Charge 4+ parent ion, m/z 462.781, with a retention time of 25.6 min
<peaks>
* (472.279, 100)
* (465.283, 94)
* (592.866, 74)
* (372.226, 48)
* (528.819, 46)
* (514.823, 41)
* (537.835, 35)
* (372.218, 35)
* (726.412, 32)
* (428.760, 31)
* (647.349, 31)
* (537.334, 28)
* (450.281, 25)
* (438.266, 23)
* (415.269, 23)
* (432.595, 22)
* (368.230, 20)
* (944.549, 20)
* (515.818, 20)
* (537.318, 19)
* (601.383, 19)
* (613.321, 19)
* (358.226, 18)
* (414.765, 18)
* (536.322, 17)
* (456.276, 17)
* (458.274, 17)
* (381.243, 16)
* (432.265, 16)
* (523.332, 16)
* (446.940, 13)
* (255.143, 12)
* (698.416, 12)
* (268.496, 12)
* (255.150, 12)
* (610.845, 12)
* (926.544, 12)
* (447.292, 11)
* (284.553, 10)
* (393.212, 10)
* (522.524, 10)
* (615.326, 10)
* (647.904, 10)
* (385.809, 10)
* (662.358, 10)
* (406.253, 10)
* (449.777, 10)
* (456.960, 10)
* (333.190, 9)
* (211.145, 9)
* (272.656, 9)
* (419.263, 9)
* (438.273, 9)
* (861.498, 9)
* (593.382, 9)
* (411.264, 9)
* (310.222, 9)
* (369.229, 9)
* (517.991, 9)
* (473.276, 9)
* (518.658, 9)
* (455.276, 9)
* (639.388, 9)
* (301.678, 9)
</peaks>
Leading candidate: RMRSVLISLKQAPLVH
Confidence in the match: almost certain, 99%
Competing matches: none close
Mods: none
Formula: C82H146N26O20S
Monoisotopic mass: 1847.0927 Da
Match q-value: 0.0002
Protein's organism: Mus musculus
Precursor neutral mass: 1847.095 Da
Peaks accounted for: 472.279 (b8^2+); 465.283 (y4); 592.866 (b10^2+); 528.819 (b9^2+); 372.218 (b6^2+); 726.412 (b6-NH3); 428.760 (b7^2+); 647.349 (y6-NH3); 438.266 (b11^3+); 368.230 (y3); 613.321 (b5-NH3); 536.322 (y5); 458.274 (prec-H2O^4+); 255.143 (y2); 647.904 (b11-H2O^2+); 211.145 (internal PL); 369.229 (y10^3+)

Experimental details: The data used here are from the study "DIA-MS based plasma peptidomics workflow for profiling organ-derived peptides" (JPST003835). The sample material stems from Mus musculus. Conditions of this sample: material: kidney; extract: endogenous peptide extract. These peptides were analyzed without prior protease digestion. The spectra were recorded on timsTOF HT.